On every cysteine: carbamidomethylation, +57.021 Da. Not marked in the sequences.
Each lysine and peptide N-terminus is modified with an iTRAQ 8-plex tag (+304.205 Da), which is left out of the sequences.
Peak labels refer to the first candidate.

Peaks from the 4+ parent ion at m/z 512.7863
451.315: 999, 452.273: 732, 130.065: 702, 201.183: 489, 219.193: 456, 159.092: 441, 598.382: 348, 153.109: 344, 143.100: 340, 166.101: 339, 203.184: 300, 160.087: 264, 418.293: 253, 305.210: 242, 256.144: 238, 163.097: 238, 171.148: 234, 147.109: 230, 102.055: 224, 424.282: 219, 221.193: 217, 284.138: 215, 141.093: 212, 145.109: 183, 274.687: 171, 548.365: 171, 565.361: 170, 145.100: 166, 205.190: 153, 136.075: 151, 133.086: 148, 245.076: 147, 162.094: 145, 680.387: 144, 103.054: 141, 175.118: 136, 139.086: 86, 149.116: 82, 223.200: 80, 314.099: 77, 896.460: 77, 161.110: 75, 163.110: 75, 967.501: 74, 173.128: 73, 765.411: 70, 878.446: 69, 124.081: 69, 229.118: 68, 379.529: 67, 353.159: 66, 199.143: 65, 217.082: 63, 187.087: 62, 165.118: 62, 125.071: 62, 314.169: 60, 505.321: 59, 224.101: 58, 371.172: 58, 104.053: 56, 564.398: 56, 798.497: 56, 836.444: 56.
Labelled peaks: y1 at 451.32; y2 at 598.38; y4 at 798.50; b1 at 452.27; b2 at 565.36; b3 at 680.39; b5 at 896.46; b6 at 967.50; b5-H2O at 878.45; a1 at 424.28; int PWS-H2O at 353.16; int PWS at 371.17; imm E at 102.06; imm W at 159.09; tag ion at 305.21
Peptide matches:
  FIDESAPWSLFK	0.99
Chemical formula: C84[13C]14H146N20[15N]2O25
Monoisotopic mass: 2047.1240 Da
Error: -3.8 ppm
Share of listed intensity explained: 32%
Bonds covered: 8 of 11
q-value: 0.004
Protein's organism: Microcystis aeruginosa
Precursor neutral mass: 2047.116 Da
Residues the ladder does not order: E4-S5, P7-W8, S9-L10

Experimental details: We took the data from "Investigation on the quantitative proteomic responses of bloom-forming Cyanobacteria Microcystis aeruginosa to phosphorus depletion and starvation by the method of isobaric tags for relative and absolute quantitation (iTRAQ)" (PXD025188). Sampled organism(s): Microcystis aeruginosa. The enzyme used for digestion was trypsin. How were the spectra acquired? On Q Exactive HF, using HCD.